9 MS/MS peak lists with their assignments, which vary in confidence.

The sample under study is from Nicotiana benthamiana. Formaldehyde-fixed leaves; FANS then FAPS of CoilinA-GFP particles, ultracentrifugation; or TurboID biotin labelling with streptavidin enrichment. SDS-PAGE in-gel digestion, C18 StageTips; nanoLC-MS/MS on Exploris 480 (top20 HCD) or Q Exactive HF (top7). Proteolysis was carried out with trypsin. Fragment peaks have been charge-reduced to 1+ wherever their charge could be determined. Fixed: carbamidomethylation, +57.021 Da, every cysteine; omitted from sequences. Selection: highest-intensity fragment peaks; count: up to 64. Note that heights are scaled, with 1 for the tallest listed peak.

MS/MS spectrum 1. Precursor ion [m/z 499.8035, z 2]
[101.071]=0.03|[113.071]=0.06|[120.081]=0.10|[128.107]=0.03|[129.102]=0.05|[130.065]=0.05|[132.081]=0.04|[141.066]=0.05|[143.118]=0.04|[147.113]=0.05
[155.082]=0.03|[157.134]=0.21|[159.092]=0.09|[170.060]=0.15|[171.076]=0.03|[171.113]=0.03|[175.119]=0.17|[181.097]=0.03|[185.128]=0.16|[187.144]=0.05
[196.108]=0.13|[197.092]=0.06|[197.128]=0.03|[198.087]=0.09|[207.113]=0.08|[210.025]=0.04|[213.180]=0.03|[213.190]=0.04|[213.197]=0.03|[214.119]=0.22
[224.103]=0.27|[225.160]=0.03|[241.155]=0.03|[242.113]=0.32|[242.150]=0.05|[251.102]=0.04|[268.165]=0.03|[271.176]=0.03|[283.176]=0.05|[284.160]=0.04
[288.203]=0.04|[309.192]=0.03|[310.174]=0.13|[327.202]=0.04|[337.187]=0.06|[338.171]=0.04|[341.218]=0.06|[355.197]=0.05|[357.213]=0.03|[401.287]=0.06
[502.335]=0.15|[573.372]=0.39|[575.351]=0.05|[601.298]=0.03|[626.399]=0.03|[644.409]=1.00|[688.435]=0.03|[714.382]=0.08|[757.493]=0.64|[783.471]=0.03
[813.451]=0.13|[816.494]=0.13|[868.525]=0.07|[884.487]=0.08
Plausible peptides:
* (+26.02)-QSLAATLIR (medium)
Neutral mass: 997.592 Da
Peak identities: 175.119 -> y1; 288.203 -> y2; 401.287 -> y3; 502.335 -> y4; 573.372 -> y5; 644.409 -> y6; 757.493 -> y7; 155.082 -> b1; 242.113 -> b2; 355.197 -> b3; 271.176 -> y2-17; 626.399 -> y6-18; 224.103 -> b2-18; 337.187 -> b3-18; 338.171 -> b3-17; 214.119 -> a2; 327.202 -> a3; 157.134 -> internal LA-28; 185.128 -> internal LA; 357.213 -> internal LAAT; 101.071 -> imm. Q

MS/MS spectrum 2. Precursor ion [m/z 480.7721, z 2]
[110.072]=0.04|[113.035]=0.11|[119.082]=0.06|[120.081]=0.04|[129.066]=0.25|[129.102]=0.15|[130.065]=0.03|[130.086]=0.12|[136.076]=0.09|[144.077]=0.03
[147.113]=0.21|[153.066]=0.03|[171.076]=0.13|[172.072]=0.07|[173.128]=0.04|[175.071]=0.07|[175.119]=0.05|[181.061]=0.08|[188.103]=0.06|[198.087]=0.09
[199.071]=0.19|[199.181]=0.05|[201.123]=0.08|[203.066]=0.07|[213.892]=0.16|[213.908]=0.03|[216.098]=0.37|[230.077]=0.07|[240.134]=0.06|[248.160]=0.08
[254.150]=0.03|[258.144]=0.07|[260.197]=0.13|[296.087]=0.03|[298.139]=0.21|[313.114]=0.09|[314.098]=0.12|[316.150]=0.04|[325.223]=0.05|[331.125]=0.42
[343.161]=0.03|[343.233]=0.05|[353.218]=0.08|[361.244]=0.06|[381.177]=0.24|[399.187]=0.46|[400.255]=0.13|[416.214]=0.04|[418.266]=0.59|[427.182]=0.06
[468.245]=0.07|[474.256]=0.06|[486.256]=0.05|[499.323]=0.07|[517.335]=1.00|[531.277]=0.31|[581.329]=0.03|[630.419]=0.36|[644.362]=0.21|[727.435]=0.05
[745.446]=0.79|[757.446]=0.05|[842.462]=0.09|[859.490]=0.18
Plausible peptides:
* TNDIVGTIK (medium)
Neutral mass: 959.530 Da
Peak identities: 147.113 -> y1; 260.197 -> y2; 361.244 -> y3; 418.266 -> y4; 517.335 -> y5; 630.419 -> y6; 745.446 -> y7; 859.490 -> y8; 216.098 -> b2; 331.125 -> b3; 129.102 -> y1-18; 130.086 -> y1-17; 343.233 -> y3-18; 400.255 -> y4-18; 201.123 -> y4-17(2+); 499.323 -> y5-18; 727.435 -> y7-18; 842.462 -> y8-17; 198.087 -> b2-18; 199.071 -> b2-17; 313.114 -> b3-18; 314.098 -> b3-17; 427.182 -> b4-17; 188.103 -> a2; 230.077 -> internal ND; 240.134 -> internal VGT-18; 258.144 -> internal VGT; 343.161 -> internal NDI

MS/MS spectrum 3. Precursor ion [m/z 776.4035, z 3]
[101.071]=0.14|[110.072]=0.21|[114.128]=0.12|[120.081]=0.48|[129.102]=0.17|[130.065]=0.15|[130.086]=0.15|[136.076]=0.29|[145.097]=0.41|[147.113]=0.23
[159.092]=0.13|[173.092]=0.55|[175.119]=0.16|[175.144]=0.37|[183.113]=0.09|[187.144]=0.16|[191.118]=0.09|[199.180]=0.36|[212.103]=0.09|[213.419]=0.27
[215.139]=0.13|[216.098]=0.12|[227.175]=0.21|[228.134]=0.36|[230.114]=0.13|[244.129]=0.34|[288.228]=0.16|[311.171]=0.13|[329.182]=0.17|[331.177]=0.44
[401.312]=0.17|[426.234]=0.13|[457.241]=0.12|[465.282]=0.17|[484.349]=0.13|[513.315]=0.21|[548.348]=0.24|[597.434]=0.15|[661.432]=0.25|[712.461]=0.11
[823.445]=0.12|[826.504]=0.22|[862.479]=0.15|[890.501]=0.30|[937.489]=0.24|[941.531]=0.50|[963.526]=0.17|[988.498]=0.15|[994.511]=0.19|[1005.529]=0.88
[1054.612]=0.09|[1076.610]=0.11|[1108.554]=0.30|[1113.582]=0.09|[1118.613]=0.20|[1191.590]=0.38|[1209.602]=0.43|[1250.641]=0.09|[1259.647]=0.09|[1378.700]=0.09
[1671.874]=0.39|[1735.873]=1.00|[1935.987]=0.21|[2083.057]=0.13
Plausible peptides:
* TAAFSIPM(+15.99)IQHCLAQQPLQR via the M+1 peak (medium)
* TAAFSIP(+15.99)MIQHCLAQQPLQR via the M+1 peak (very low)
The peaks do not settle the modification site.
Neutral mass: 2326.189 Da (M+1 peak)
Peak identities under the best match: 175.119 -> y1; 513.315 -> y4; 1113.582 -> y9; 1250.641 -> y10; 1378.700 -> y11; 1735.873 -> y14; 1935.987 -> y16; 2083.057 -> y17; 173.092 -> b2; 244.129 -> b3; 823.445 -> y7-17; 1671.874 -> y14-64; 145.097 -> a2; 101.071 -> imm. Q; 110.072 -> imm. H; 120.081 -> imm. F

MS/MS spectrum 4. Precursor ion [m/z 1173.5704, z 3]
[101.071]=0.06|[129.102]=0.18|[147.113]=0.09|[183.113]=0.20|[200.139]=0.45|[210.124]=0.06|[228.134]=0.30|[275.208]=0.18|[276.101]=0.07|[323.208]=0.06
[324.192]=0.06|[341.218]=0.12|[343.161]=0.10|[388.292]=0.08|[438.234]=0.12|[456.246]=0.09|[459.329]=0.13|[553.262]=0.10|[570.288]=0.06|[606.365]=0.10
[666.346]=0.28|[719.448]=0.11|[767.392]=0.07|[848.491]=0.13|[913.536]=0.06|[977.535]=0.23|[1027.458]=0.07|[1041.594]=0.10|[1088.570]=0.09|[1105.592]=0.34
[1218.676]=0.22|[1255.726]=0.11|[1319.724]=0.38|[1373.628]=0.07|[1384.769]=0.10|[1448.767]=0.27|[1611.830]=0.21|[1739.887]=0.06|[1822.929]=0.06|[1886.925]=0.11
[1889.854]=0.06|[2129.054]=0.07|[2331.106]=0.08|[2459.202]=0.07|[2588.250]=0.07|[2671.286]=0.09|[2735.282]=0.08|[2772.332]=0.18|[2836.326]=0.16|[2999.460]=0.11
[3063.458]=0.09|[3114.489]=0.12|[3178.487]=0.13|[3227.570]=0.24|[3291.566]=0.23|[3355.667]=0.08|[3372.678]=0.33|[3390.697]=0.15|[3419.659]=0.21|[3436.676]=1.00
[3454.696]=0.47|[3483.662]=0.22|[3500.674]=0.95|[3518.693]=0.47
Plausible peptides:
* QVLDNLTMEKSDLEM(+31.99)QYETLQEELM(+15.99)ALKK (very low)
* QVLDNLTM(+31.99)EKSDLEMQYETLQEELM(+15.99)ALKK (very low)
The peaks do not settle the modification site.
Neutral mass: 3517.689 Da
Peak identities under the best match: 147.113 -> y1; 275.208 -> y2; 388.292 -> y3; 459.329 -> y4; 606.365 -> y5; 719.448 -> y6; 848.491 -> y7; 977.535 -> y8; 1105.592 -> y9; 1218.676 -> y10; 1319.724 -> y11; 1448.767 -> y12; 1611.830 -> y13; 1739.887 -> y14; 2735.282 -> y22; 2836.326 -> y23; 3063.458 -> y25; 3178.487 -> y26; 3291.566 -> y27; 228.134 -> b2; 341.218 -> b3; 456.246 -> b4; 570.288 -> b5; 129.102 -> y1-18; 913.536 -> y8-64; 1041.594 -> y9-64; 1088.570 -> y9-17; 1255.726 -> y11-64; 1384.769 -> y12-64; 2671.286 -> y22-64; 2772.332 -> y23-64; 2999.460 -> y25-64; 3114.489 -> y26-64; 3227.570 -> y27-64; 210.124 -> b2-18; 323.208 -> b3-18; 324.192 -> b3-17; 438.234 -> b4-18; 553.262 -> b5-17; 666.346 -> b6-17; 767.392 -> b7-17; 1889.854 -> b16-18; 101.071 -> a1; 200.139 -> a2; 3518.693 -> precursor; 343.161 -> internal LDN

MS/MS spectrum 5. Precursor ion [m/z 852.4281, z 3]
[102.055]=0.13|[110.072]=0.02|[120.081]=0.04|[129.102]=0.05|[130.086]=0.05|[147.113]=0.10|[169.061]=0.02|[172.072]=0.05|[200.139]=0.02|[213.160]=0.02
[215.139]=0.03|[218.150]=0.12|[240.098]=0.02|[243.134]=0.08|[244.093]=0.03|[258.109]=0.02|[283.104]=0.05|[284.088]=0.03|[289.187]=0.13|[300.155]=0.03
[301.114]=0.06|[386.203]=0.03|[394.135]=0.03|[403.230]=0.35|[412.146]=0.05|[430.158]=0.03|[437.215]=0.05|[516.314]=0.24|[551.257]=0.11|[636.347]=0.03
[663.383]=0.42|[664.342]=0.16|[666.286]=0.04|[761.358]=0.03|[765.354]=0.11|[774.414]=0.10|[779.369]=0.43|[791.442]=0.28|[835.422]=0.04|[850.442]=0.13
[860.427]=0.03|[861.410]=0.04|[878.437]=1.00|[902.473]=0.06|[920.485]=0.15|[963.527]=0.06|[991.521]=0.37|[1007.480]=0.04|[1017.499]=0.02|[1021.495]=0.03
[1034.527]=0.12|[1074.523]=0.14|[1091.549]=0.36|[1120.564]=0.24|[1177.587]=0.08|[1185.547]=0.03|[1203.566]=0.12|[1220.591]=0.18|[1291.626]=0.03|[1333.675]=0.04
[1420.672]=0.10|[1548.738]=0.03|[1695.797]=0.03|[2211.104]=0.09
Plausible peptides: unassigned
Neutral mass: 2554.262 Da

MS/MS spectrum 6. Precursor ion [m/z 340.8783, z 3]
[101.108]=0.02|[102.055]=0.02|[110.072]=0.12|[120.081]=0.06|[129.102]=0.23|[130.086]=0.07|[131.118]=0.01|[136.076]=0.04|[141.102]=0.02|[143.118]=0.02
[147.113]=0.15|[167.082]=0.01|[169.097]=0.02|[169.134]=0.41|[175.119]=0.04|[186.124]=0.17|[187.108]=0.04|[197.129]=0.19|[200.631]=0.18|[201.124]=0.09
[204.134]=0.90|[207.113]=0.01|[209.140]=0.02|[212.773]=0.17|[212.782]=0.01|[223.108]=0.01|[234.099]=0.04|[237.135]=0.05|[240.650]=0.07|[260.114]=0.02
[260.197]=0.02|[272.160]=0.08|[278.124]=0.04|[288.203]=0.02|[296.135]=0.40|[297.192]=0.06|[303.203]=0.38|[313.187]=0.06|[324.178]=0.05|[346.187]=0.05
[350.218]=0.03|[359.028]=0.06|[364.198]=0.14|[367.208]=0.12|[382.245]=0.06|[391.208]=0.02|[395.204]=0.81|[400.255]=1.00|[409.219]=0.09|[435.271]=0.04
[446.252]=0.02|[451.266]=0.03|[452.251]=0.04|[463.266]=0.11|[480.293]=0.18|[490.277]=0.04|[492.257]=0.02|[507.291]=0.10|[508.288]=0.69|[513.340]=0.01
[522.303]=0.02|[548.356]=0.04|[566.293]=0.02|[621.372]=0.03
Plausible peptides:
* TGIVHLPVGK (medium)
Neutral mass: 1019.613 Da
Peak identities: 147.113 -> y1; 204.134 -> y2; 303.203 -> y3; 400.255 -> y4; 200.631 -> y4(2+); 513.340 -> y5; 272.160 -> b3; 508.288 -> b5; 621.372 -> b6; 129.102 -> y1-18; 130.086 -> y1-17; 186.124 -> y2-18; 187.108 -> y2-17; 382.245 -> y4-18; 490.277 -> b5-18; 480.293 -> a5; 169.134 -> internal PV-28; 197.129 -> internal PV; 209.140 -> internal VH-28; 237.135 -> internal VH; 350.218 -> internal IVH; 101.108 -> imm. K; 110.072 -> imm. H

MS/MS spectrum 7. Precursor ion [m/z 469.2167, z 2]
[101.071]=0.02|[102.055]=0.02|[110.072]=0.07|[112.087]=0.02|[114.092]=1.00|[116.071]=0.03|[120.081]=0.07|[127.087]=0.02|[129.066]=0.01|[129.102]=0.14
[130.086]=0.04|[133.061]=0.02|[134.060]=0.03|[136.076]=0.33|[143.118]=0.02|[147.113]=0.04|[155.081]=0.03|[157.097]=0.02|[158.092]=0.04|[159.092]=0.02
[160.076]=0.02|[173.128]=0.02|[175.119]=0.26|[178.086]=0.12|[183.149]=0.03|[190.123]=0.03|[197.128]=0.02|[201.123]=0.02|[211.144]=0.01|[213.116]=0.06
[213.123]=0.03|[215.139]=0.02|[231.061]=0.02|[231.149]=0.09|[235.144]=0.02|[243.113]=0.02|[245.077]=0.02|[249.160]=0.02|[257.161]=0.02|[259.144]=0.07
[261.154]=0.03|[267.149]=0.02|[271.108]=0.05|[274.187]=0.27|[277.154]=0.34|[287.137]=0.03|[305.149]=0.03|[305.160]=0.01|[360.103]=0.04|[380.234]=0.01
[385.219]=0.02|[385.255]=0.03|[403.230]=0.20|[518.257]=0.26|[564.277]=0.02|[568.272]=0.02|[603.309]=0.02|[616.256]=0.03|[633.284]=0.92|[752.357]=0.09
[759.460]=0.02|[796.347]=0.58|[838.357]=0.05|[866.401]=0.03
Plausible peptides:
* (+42.01)-VYDDEVR (fairly high)
Neutral mass: 936.419 Da
Order not shown by the fragments: none
Peak identities: 175.119 -> y1; 274.187 -> y2; 403.230 -> y3; 518.257 -> y4; 633.284 -> y5; 796.347 -> y6; 305.149 -> b2; 158.092 -> y1-17; 257.161 -> y2-17; 385.219 -> y3-18; 616.256 -> y5-17; 287.137 -> b2-18; 114.092 -> a1; 277.154 -> a2; 231.061 -> internal DD; 245.077 -> internal DE; 360.103 -> internal DDE; 102.055 -> imm. E; 112.087 -> imm. R-17; 136.076 -> imm. Y

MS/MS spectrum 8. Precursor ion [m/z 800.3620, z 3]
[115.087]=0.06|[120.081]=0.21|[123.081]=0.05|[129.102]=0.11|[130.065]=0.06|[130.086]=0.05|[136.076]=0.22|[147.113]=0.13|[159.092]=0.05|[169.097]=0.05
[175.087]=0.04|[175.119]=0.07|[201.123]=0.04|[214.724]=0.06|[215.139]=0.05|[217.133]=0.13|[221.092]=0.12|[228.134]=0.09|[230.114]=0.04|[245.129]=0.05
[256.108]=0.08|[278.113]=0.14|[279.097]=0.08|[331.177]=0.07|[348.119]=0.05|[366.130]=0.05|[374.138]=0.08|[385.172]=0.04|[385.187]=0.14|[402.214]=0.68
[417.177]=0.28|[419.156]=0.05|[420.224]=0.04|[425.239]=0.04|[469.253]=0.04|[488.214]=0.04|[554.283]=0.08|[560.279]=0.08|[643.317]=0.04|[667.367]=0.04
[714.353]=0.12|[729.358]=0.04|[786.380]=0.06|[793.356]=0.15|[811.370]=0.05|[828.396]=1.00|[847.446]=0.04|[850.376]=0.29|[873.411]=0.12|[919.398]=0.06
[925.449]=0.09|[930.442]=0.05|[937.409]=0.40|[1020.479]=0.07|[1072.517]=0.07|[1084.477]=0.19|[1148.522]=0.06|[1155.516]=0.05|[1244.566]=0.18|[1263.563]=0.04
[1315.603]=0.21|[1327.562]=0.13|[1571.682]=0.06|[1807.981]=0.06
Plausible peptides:
* SRGPASSANPFGDAFSGPEM(+15.99)W(+15.99)AK (medium)
Neutral mass: 2398.064 Da
Peak identities: 147.113 -> y1; 420.224 -> y3; 793.356 -> y6; 850.376 -> y7; 937.409 -> y8; 1084.477 -> y9; 1155.516 -> y10; 1327.562 -> y12; 1571.682 -> y14; 469.253 -> b5; 643.317 -> b7; 714.353 -> b8; 828.396 -> b9; 925.449 -> b10; 1072.517 -> b11; 1244.566 -> b13; 1315.603 -> b14; 129.102 -> y1-18; 130.086 -> y1-17; 201.123 -> y2-17; 402.214 -> y3-18; 729.358 -> y6-64; 786.380 -> y7-64; 417.177 -> y7-17(2+); 873.411 -> y8-64; 919.398 -> y8-18; 1020.479 -> y9-64; 1263.563 -> y12-64; 811.370 -> b9-17; 169.097 -> internal PA; 217.133 -> internal PF-28; 245.129 -> internal PF; 374.138 -> internal PEM(+15.99); 488.214 -> internal PFGDA; 120.081 -> imm. F; 159.092 -> imm. W

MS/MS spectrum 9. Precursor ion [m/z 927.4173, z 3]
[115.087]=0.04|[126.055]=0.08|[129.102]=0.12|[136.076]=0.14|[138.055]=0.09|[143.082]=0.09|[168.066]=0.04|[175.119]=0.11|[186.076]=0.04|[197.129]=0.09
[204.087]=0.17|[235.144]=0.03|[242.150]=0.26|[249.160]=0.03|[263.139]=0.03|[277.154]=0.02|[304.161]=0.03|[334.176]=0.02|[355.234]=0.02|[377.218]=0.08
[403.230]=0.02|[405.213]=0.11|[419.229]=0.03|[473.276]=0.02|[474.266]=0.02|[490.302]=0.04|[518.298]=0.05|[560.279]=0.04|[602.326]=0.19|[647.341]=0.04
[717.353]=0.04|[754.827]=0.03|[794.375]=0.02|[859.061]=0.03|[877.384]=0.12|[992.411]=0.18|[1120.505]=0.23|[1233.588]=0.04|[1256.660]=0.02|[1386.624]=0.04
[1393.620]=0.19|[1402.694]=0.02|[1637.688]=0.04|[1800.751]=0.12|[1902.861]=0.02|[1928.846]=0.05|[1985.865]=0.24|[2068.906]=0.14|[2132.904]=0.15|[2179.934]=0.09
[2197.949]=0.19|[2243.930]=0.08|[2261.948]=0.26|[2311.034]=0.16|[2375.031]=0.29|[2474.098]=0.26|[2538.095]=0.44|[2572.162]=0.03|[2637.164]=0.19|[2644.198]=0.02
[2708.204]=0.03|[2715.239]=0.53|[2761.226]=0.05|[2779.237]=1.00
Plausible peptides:
* AAVYLEM(+15.99)GKYEDCIKDCDQAVER via the M+1 peak (high)
Neutral mass: 2779.230 Da (M+1 peak)
Order not shown by the fragments: none
Peak identities: 175.119 -> y1; 304.161 -> y2; 403.230 -> y3; 474.266 -> y4; 602.326 -> y5; 717.353 -> y6; 877.384 -> y7; 992.411 -> y8; 1120.505 -> y9; 1233.588 -> y10; 1393.620 -> y11; 754.827 -> y12(2+); 1637.688 -> y13; 1800.751 -> y14; 1928.846 -> y15; 1985.865 -> y16; 2132.904 -> y17; 2261.948 -> y18; 2375.031 -> y19; 2538.095 -> y20; 2637.164 -> y21; 2708.204 -> y22; 143.082 -> b2; 242.150 -> b3; 405.213 -> b4; 518.298 -> b5; 647.341 -> b6; 794.375 -> b7; 1386.624 -> b12; 1902.861 -> b16; 2068.906 -> y17-64; 2197.949 -> y18-64; 2243.930 -> y18-18; 2311.034 -> y19-64; 2474.098 -> y20-64; 2644.198 -> y22-64; 115.087 -> a2; 377.218 -> a4; 490.302 -> a5; 2779.237 -> precursor; 235.144 -> internal VY-28; 249.160 -> internal YL-28; 263.139 -> internal VY; 277.154 -> internal YL; 334.176 -> internal AVY; 136.076 -> imm. Y